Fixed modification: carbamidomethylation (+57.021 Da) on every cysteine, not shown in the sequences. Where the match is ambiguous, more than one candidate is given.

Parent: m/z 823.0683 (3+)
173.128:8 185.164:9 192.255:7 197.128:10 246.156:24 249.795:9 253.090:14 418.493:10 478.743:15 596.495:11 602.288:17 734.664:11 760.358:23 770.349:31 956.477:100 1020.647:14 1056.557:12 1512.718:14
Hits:
1. FNEEHIPDSPFVVPVASPSGDAR - 0.60
2. something else - 0.40
Annotation:
173.128 8 n/a
185.164 9 n/a
192.255 7 n/a
197.128 10 int(VP)
246.156 24 y2
249.795 9 n/a
253.090 14 n/a
418.493 10 n/a
478.743 15 y10++
596.495 11 n/a
602.288 17 y6
734.664 11 n/a
760.358 23 y8
770.349 31 b6
956.477 100 y10
1020.647 14 n/a
1056.557 12 n/a
1512.718 14 n/a

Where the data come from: Taxonomy: Mus musculus. Frozen retinas ground in liquid nitrogen, lysed in SDC buffer, reduced with TCEP, alkylated with chloroacetamide, digested with Lys-C and trypsin, desalted on C18; label-free DDA LC-MS/MS on Q Exactive, MaxQuant/MaxLFQ quantification. Sample conditions: material: retina; genotype: Pde6b rd10 homozygous; health: retinitis pigmentosa model; time: postnatal day 38; setting: dark rearing to postnatal day 28, then cyclic light rearing for 9 days; sex: male. Protein digestion was performed with trypsin. For these measurements the instrument was Q Exactive and fragmentation was done by HCD.